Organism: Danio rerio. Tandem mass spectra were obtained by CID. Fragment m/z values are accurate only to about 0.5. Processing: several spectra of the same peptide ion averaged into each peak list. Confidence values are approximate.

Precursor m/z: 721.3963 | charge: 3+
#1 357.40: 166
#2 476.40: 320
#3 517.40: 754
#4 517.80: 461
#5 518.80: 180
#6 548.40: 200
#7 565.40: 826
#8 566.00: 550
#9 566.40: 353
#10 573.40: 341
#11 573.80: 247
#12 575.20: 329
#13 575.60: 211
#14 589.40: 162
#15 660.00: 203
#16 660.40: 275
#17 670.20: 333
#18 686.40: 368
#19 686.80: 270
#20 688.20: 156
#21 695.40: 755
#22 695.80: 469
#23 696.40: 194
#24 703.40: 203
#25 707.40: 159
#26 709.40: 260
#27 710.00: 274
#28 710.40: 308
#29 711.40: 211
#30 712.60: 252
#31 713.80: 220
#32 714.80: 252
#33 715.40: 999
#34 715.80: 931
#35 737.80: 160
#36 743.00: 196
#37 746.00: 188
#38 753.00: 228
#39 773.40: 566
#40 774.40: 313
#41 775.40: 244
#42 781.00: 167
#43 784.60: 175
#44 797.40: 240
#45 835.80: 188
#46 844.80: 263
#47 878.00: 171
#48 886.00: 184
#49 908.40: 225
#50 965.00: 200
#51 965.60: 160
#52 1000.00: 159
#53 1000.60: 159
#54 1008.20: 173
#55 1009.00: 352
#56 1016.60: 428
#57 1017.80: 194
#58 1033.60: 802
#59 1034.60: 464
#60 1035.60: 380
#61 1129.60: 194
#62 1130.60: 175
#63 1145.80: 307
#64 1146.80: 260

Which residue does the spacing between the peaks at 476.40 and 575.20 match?
The observed gap, 98.80, agrees with the residue mass of valine (V), 99.07.

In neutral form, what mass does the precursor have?
Applying (m/z − 1.00728) × 3 yields 2161.167 Da.

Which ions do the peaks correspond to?
mz,ion
476.40,y_4
517.40,y_9++
565.40,b_10++
573.80,y_10++
575.20,y_5
589.40,b_5
660.40,b_6
695.40,y_12++
715.40,p-H2O+++
737.80,b_13++
773.40,b_7
774.40,b_7 M+1
908.40,b_16++
965.00,b_17++
1008.20,y_18++
1009.00,b_18++
1016.60,b_9
1033.60,y_9
1034.60,y_9 M+1
1129.60,b_10
1130.60,b_10 M+1

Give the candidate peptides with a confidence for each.
FLEQAAIENLPTFLVELSK [confident, 99%]